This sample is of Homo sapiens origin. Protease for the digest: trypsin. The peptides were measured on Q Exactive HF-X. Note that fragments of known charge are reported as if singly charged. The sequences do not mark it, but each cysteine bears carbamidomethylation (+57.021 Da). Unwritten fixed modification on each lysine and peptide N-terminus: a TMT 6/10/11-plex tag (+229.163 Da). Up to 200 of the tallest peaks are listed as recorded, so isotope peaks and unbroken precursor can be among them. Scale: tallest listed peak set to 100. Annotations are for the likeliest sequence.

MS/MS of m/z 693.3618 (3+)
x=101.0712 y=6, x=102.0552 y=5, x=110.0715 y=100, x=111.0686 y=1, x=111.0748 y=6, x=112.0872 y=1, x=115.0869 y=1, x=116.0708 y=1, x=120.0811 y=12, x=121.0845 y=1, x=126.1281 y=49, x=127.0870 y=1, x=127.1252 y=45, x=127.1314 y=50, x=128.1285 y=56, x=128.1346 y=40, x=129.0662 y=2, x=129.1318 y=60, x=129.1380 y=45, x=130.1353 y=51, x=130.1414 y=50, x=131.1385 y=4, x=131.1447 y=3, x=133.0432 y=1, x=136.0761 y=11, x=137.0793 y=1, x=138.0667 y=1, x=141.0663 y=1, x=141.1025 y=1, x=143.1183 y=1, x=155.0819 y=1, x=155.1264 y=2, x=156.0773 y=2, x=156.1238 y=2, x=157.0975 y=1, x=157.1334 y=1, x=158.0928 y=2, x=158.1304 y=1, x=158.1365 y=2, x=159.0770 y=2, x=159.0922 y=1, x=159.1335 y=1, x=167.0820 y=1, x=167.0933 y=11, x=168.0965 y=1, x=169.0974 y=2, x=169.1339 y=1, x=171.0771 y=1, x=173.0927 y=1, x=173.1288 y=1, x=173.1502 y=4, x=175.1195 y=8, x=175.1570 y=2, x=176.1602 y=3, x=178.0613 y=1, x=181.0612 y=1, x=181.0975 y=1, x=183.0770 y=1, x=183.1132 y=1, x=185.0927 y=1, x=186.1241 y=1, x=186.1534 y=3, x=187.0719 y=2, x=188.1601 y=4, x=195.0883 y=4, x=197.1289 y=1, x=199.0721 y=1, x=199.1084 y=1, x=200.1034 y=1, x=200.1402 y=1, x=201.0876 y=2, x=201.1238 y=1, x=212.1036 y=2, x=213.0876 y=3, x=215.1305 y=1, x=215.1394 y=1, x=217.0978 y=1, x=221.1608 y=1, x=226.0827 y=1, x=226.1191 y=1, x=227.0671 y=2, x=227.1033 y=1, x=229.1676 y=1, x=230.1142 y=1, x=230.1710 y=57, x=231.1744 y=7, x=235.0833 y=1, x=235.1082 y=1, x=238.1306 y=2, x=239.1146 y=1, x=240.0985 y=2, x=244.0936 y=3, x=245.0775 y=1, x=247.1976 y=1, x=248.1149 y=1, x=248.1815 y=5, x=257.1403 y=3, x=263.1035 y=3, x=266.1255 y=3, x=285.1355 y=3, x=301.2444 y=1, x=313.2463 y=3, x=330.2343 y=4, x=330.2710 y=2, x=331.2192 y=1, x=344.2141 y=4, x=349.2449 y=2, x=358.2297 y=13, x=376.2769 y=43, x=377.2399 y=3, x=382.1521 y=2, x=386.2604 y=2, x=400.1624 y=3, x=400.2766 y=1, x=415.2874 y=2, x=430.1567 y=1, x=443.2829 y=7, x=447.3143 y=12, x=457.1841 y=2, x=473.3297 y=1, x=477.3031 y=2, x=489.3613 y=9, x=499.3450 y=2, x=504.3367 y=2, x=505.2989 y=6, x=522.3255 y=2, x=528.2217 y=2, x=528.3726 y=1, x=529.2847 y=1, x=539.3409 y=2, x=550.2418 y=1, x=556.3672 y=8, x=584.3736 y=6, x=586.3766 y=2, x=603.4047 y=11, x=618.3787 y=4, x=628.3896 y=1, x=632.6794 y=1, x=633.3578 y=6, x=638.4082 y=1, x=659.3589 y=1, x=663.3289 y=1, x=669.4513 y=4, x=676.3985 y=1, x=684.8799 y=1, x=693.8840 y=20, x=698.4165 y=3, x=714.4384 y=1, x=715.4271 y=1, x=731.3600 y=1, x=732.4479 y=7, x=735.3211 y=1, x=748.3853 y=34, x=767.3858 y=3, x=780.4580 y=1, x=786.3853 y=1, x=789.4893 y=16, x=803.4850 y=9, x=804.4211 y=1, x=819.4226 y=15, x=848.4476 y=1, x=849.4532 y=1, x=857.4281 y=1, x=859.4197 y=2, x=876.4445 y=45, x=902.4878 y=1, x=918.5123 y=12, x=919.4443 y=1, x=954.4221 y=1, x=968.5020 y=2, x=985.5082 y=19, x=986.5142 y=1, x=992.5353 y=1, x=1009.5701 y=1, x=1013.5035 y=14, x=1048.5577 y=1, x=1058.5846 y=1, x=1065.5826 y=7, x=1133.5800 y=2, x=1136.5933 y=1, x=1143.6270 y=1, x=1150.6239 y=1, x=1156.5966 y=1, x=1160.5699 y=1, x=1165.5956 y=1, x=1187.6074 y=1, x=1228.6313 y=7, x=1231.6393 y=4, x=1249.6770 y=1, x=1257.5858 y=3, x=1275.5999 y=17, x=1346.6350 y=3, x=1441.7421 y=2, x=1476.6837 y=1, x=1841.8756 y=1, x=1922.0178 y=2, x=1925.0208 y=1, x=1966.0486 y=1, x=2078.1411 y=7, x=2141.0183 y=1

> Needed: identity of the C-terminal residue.
That is lysine (K).

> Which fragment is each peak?
376.28 is y1 +K; 489.36 is y2 +I; 603.40 is y3 +N; 732.45 is y4 +E; 803.49 is y5 +A; 918.51 is y6 +D; 1065.58 is y7 +F; 358.23 is b1 +Q; 505.30 is b2 +F; 633.36 is b3 +Q; 748.39 is b4 +D; 819.42 is b5 +A; 876.44 is b6 +G; 1013.50 is b7 +H; 1160.57 is b8 +F; 1275.60 is b9 +D; 1346.64 is b10 +A; 586.38 is y3-NH3; 714.44 is y4-H2O; 715.43 is y4-NH3; 1048.56 is y7-NH3; 731.36 is b4-NH3; 859.42 is b6-NH3; 1257.59 is b9-H2O; 330.23 is a1; 477.30 is a2; 848.45 is a6; 985.51 is a7; 129.07 is int AG; 159.08 is int DA-CO; 167.09 is int GH-CO; 173.09 is int AE-CO; 183.08 is int AE-H2O; 187.07 is int DA; 195.09 is int GH; 201.09 is int AE; 235.11 is int FD-CO; 244.09 is int QD; 257.14 is int HF-CO; 263.10 is int FD; 266.13 is int AGH; 285.14 is int HF; 400.16 is int HFD; 430.16 is int DAEN; 457.18 is int GHFD; 101.07 is imm(Q); 102.06 is imm(E); 110.07 is imm(H); 120.08 is imm(F); 230.17 is tag ion; 126.13 is reporter; 127.13 is reporter; 127.13 is reporter; 128.13 is reporter; 128.13 is reporter; 129.13 is reporter; 129.14 is reporter; 130.14 is reporter; 130.14 is reporter; 131.14 is reporter; 131.14 is reporter; 111.07 is imm(H) iso1; 121.08 is imm(F) iso1; 168.10 is int GH-CO iso1; 231.17 is tag ion iso1; 986.51 is a7 iso1

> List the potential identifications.
QFQDAGHFDAENIK (almost certain, 99%)

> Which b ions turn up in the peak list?
b1, b2, b3, b4, b5, b6, b7, b8, b9 and b10.

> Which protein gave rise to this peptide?
Spectrin alpha chain, non-erythrocytic 1 (SPTAN1, Q13813), residues 743 to 756.

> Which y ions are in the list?
y1, y2, y3, y4, y5, y6 and y7.